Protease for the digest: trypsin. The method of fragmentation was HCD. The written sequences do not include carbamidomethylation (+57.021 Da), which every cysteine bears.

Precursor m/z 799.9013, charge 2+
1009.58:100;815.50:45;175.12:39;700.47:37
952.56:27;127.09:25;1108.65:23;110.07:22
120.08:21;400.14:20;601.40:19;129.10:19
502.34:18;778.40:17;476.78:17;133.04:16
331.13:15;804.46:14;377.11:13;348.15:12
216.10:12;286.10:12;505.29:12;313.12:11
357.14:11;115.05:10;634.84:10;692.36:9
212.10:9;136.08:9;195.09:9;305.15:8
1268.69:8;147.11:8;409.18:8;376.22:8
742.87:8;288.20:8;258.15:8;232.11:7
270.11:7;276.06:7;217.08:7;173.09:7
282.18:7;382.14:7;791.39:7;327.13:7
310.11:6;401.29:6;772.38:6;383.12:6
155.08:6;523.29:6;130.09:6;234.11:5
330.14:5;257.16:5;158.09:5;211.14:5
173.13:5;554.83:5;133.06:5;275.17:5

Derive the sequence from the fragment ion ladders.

Neutral precursor mass: 1597.788 Da, from m/z 799.9013 at charge 2+.

y ladder as read from the C-terminus, with water plus a proton (19.018) as the base:
y1 175.12: +156.10 = R
y2 288.20: +113.08 = L/I
y3 401.29: +113.09 = L/I
y4 502.34: +101.05 = T
y5 601.40: +99.06 = V
y6 700.47: +99.07 = V
y7 815.50: +115.03 = D
y8 952.56: +137.06 = H
y9 1009.58: +57.02 = G
y10 1108.65: +99.07 = V
y11 1268.69: +160.04 = C(+57.02)
The whole peptide (MH+) lies 330.11 above the last y ion, matching a gap that this step does not resolve

b ladder (N-terminus first), start = proton (1.007):
b? 115.05: +114.04 = a gap consistent with N, or G + G
b? 216.10: +101.05 = T
b? 331.13: +115.03 = D

Result: <114.04>TDCVGHDVVTLLR, incomplete where a mass is shown. Leu and Ile weigh the same, so both are written L.

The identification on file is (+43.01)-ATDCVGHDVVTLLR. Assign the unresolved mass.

114.04: (+43.01)-A, 114.043 by calculation
Peptide mass: 1597.788 Da (calculated).

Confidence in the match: 0.99
Labelled peaks: 175.12 is y1 +R, 288.20 is y2 +L, 401.29 is y3 +L, 502.34 is y4 +T, 601.40 is y5 +V, 700.47 is y6 +V, 815.50 is y7 +D, 952.56 is y8 +H, 476.78 is y8 2+, 1009.58 is y9 +G, 505.29 is y9 2+, 1108.65 is y10 +V, 554.83 is y10 2+, 1268.69 is y11 +C, 634.84 is y11 2+, 692.36 is y12 2+ +D, 115.05 is b1 +(+43.01)-A, 216.10 is b2 +T, 331.13 is b3 +D, 158.09 is y1-NH3, 313.12 is b3-H2O, 791.39 is p-NH3 2+, 195.09 is int GH, 217.08 is int TD, 276.06 is int DC, 310.11 is int GHD, 377.11 is int TDC, 409.18 is int VGHD, 110.07 is H immonium, 133.04 is C(cam) immonium